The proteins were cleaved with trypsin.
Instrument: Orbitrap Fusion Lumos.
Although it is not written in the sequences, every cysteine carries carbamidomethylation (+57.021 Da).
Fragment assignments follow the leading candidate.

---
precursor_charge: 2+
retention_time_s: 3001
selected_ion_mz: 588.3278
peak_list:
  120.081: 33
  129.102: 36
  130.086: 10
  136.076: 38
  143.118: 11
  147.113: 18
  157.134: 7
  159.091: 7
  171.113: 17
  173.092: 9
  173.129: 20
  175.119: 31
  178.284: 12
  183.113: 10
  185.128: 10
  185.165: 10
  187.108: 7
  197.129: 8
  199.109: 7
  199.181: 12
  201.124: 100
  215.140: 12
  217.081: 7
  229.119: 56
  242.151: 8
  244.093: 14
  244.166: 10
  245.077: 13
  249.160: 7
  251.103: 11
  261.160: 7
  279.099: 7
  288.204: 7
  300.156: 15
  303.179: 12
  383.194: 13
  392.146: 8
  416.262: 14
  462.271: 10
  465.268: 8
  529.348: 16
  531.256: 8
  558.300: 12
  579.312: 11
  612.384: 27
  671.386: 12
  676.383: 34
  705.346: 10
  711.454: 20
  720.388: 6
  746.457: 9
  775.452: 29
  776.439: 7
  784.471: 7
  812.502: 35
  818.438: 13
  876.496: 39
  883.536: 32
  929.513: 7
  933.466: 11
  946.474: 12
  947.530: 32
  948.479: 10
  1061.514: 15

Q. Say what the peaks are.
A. y1 175.12, y2 303.18, y3 416.26, y4 529.35, y5 676.38, y6 775.45, y7 876.50, y8 947.53, b2 229.12, b3 300.16, y5-CH4SO 612.38, y6-CH4SO 711.45, y7-CH4SO 812.50, y8-CH4SO 883.54, y8-H2O^2+ 465.27, b4-H2O 383.19, a2 201.12

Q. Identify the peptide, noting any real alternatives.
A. DLATVM[Oxidation]ILQR
ID confidence: 0.99

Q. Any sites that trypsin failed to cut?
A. No.

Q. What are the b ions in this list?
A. b2 and b3.

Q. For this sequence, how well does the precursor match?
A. The mass error is +2.6 ppm, as the calculated m/z is 588.3263.

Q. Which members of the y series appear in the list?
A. y1, y2, y3, y4, y5, y6, y7 and y8.